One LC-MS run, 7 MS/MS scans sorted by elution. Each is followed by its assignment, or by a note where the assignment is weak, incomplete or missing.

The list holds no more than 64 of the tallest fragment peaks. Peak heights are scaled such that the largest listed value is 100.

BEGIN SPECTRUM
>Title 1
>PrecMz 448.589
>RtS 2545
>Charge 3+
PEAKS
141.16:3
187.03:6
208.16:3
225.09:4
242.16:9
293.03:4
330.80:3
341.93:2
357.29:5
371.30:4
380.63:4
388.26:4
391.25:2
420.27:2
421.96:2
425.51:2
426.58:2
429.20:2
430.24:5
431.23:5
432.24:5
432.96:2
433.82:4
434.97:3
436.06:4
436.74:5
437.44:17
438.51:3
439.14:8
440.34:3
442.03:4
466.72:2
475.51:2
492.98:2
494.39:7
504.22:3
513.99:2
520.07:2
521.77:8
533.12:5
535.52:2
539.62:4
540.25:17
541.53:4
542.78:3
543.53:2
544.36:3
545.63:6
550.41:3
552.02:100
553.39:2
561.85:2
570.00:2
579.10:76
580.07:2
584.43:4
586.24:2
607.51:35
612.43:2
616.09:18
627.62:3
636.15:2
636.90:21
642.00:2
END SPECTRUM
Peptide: LQDLVDKLQTK[Carbamyl]
Estimated probability: 70%
Neutral mass: 1342.745 Da
Fragment annotation:
552.02,y9^2
616.09,y10^2 +Q
242.16,b2 +LQ
357.29,b3 +D

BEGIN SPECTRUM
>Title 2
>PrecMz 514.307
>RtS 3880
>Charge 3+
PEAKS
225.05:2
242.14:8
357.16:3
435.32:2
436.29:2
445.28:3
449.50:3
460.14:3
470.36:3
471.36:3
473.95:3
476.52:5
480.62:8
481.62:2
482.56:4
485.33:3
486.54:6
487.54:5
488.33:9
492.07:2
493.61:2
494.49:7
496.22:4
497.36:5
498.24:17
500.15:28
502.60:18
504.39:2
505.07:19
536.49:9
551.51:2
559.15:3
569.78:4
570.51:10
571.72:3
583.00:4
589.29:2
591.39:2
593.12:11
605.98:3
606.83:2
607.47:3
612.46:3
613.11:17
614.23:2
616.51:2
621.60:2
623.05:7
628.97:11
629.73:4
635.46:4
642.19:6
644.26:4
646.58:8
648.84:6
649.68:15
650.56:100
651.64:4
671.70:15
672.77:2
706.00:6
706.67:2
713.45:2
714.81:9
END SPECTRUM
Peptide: LQDLVDKLQAK[Carbamyl]VK
Estimated probability: 50%
Close rivals: LQDLVDKLQAKVK[Carbamyl] (25%); LQDLVDK[Carbamyl]LQAKVK (10%)
Positional isomers that this scan does not fully resolve.
Neutral mass: 1539.899 Da
Fragment annotation, assuming the first:
488.33,y4
616.51,y5 +Q
536.49,y9^2
593.12,y10^2 +L
650.56,y11^2 +D
714.81,y12^2 +Q
242.14,b2 +LQ
357.16,b3 +D

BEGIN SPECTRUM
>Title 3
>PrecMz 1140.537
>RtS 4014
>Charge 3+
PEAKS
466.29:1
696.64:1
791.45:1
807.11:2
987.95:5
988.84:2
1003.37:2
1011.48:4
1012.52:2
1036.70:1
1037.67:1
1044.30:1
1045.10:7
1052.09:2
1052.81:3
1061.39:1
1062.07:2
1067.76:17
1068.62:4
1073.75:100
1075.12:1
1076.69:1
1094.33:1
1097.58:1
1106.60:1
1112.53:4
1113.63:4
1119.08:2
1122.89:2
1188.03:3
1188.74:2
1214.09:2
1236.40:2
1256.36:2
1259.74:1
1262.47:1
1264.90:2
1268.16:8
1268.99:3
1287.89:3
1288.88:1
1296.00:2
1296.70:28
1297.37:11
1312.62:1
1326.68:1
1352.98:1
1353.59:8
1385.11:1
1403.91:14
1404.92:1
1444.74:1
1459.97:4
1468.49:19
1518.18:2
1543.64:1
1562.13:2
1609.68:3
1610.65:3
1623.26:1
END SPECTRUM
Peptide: SLPSVETLGC[Carbamidomethyl]TSVIC[Carbamidomethyl]SDKTGTLTTNQM[Oxidation]SVC[Carbamidomethyl]R via the M+1 peak
Estimated probability: 80%
Neutral mass: 3418.589 Da (M+1 peak)
Fragment annotation:
1011.48,y8
1112.53,y9 +T
807.11,y14^2
987.95,y17^2 +C[Carbamidomethyl]SD
1188.03,y21^2
1268.16,y22^2 +C[Carbamidomethyl]
1296.70,y23^2 +G
1353.59,y24^2 +L
1403.91,y25^2 +T
1468.49,y26^2 +E
1518.18,y27^2 +V
1609.68,y29^2 +PS
1073.75,y29^3
1067.76,y29-H2O^3
1012.52,y8 M+1

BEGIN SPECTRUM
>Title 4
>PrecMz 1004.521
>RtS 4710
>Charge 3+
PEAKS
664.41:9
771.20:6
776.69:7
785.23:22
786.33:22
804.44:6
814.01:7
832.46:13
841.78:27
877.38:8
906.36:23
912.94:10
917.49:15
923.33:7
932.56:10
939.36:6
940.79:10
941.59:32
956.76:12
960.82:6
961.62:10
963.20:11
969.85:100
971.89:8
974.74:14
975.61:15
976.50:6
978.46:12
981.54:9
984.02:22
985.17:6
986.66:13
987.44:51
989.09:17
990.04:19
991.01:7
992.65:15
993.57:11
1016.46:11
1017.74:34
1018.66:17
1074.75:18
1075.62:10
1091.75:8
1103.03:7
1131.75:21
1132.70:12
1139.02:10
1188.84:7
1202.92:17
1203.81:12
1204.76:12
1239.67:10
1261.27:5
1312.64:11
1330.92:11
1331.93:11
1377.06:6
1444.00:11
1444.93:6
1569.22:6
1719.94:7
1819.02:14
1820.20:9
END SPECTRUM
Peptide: [Carbamidomethyl]-KDQTPGKGTLEDQIIQANPALEAFGNAK
Estimated probability: 10%
Close rivals: KDQTPGK[Carbamidomethyl]GTLEDQIIQANPALEAFGNAK (5%); K[Carbamidomethyl]DQTPGKGTLEDQIIQANPALEAFGNAK (5%); KDQTPGKGTLE[Carbamidomethyl]DQIIQANPALEAFGNAK (5%)
Positional isomers that this scan does not fully resolve.
Neutral mass: 3010.541 Da
Fragment annotation, assuming the first:
1017.74,y10
1131.75,y11 +N
1202.92,y12 +A
1330.92,y13 +Q
1444.00,y14 +I
664.41,b12^2
785.23,b14^2 +QI
841.78,b15^2 +I
1139.02,b21^2
1312.64,b24^2 +EAF
1091.75,y21-H2O^2
1331.93,b25-H2O^2
1018.66,y10 M+1
1132.70,y11 M+1
1203.81,y12 M+1
1444.93,y14 M+1

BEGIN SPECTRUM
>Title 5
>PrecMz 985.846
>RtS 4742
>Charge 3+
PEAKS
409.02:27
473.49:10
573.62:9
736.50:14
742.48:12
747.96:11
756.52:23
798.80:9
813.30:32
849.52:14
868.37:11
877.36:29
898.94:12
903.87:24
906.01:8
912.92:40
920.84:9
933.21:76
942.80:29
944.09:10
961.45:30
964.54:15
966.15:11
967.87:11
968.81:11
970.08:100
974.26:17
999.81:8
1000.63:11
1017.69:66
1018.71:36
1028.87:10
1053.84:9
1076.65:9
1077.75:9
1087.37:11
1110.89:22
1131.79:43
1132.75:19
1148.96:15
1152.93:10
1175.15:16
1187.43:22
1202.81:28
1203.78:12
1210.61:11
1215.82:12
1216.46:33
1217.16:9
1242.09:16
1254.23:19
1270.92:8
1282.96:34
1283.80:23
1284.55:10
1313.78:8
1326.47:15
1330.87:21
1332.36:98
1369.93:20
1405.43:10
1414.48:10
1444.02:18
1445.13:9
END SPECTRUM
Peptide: KDQTPGKGTLEDQ[Deamidated]IIQANPALEAFGNAK
Estimated probability: 75%
Close rivals: KDQTPGKGTLEDQIIQ[Deamidated]ANPALEAFGNAK (10%)
Positional isomers that this scan does not fully resolve.
Protein: Myosin-7 (Myh7, Q91Z83)
Protein positions: 207-234
Protein's organism: Mus musculus
Neutral mass: 2954.516 Da
Fragment annotation, assuming the first:
736.50,y7
849.52,y8 +L
1017.69,y10 +PA
1131.79,y11 +N
1202.81,y12 +A
1330.87,y13 +Q
1444.02,y14 +I
1414.48,y27^2
473.49,b4
1270.92,b12
813.30,b15^2 +Q[Deamidated]II
912.92,b17^2 +QA
970.08,b18^2 +N
1110.89,b21^2 +PAL
1175.15,b22^2 +E
1369.93,b26^2
1000.63,y10-NH3
1313.78,y13-NH3
1405.43,b27^2 or y27-H2O^2
1132.75,y11 M+1
1203.78,y12 M+1
1445.13,y14 M+1

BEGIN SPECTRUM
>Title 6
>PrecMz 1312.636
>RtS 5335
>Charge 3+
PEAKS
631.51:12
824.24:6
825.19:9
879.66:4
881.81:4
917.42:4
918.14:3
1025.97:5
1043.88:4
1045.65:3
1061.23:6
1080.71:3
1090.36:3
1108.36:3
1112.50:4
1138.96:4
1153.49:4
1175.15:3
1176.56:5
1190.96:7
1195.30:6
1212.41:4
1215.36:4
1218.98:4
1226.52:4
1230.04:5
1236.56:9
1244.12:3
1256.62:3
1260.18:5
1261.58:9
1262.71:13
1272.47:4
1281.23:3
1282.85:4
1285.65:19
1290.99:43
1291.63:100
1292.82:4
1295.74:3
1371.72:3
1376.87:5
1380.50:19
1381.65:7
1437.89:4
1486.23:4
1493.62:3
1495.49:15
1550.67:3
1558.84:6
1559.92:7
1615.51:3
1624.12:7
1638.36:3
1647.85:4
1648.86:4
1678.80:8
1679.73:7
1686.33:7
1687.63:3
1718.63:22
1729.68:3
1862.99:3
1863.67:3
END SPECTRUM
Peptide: MVALM[Oxidation]QEKNDLQLQVQSEADSLADAEERC[Carbamidomethyl]DQLIK via the M+1 peak
Estimated probability: 60%
Close rivals: MVALM[Oxidation]QEKNDLQLQ[Deamidated]VQSEADSLADAEERC[Carbamidomethyl]DQLIK (15%); MVALM[Oxidation]QEKNDLQLQVQ[Deamidated]SEADSLADAEERC[Carbamidomethyl]DQLIK (5%)
Neutral mass: 3934.886 Da (M+1 peak)
Fragment annotation, assuming the first:
1261.58,y10
631.51,y10^2
1647.85,y14
917.42,y16^2 +AD
1138.96,y20^2
1380.50,y24^2
1558.84,y27^2 +KND
1176.56,b10
1262.71,y33-H2O^3
1236.56,b22-NH3^2
1648.86,y14 M+1

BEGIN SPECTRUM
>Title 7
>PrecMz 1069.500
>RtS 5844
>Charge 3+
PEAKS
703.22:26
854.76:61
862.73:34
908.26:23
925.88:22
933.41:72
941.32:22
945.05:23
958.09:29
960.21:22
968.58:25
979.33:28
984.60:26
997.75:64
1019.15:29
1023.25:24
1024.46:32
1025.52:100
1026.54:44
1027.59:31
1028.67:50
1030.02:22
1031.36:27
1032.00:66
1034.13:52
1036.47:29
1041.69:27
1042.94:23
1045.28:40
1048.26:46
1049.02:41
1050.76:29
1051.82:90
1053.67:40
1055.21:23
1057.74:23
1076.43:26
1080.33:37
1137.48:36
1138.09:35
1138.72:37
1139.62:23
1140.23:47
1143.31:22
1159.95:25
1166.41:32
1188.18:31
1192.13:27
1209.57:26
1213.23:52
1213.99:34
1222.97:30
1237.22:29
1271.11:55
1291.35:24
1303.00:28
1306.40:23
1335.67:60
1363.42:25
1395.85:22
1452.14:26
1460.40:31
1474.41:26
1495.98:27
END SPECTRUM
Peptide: DTGTYEDFVEGLRVFDKEGN[Deamidated]GTVMGAELR
Estimated probability: 90%
Modifications: deamidation on N20
Chemical formula: C138H212N36O50S
Bonds covered: 11 of 28
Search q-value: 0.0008
Protein: Myosin light chain 3 (Myl3, P09542)
Protein positions: 135-163
Protein's organism: Mus musculus
Neutral mass: 3205.478 Da
Fragment annotation:
933.41,y9
1048.26,y10 +N[Deamidated]
862.73,y16^2
1025.52,y19^2 +GLR
1213.23,y22^2 +FVE
1271.11,y23^2 +D
1495.98,y27^2
997.75,y27^3
1051.82,b18^2
1080.33,b19^2 +G
1137.48,b20^2 +N[Deamidated]
1166.41,b21^2 +G
1395.85,b26^2
1460.40,b27^2 +E
1031.36,y10-NH3 or y28^3

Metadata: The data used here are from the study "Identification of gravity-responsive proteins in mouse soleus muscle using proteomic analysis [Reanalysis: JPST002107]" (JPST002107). Sample organism: Mus musculus. The digestion used trypsin. Acquired on LTQ Orbitrap Elite with CID. Expect fragment mass errors of up to 0.5 m/z.